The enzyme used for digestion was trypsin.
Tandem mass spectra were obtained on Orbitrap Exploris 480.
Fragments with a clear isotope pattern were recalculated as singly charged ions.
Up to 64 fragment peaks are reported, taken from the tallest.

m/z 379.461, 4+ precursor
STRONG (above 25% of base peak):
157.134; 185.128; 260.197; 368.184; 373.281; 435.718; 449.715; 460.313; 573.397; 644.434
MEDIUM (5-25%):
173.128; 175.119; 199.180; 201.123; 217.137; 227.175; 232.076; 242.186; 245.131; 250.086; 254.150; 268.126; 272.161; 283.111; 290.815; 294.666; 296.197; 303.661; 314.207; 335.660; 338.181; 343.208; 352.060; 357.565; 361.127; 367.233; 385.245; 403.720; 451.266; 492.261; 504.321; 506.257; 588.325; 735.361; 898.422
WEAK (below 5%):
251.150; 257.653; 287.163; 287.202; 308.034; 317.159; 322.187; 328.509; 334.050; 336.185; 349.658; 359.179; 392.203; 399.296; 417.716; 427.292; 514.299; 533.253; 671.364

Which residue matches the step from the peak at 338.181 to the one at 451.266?
The observed gap, 113.085, agrees with the residue mass of leucine or isoleucine (L/I), 113.084.

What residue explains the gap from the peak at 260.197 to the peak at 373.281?
Peak-to-peak difference 113.084; matches leucine or isoleucine (L/I), residue mass 113.084.

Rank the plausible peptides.
SLHLHM[Oxidation]YLMLLK (prob. 0.99)

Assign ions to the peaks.
173.128: a2 | 201.123: b2 | 242.186: y2-18 | 260.197: y2 | 294.666: b5^2 | 338.181: b3 | 359.179: b6-18^2 | 368.184: b6^2 | 373.281: y3 | 449.715: b7^2 | 451.266: b4 | 504.321: y4 | 506.257: b8^2 | 588.325: b5 | 671.364: b6-64 | 735.361: b6 | 898.422: b7

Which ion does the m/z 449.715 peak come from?
m/z: 449.715 | Ion: b7^2 | Description: the first 7 residues (SLHLHMY), charge 2+

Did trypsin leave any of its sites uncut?
Zero missed sites.